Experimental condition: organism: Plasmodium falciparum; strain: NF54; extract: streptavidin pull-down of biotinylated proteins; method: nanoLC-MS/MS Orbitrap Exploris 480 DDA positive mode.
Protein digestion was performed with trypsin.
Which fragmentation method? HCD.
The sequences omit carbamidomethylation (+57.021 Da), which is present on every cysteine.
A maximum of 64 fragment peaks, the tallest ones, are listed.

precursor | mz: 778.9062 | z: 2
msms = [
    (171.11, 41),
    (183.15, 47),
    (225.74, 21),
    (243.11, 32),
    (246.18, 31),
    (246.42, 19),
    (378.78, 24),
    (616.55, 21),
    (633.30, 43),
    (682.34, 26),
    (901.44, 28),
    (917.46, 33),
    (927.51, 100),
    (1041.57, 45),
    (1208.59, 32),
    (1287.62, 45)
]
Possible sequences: {"GLVDMNPDQILDVK": "highly likely"}
Mods: none
Chemical formula: C67H113N17O23S
Calculated monoisotopic mass: 1555.7916 Da
Explained intensity: 49%
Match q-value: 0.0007
Assigned peaks: 171.11 b2 | 246.18 y2 | 682.34 int(PDQILD) | 927.51 y8 | 1041.57 y9 | 1287.62 y11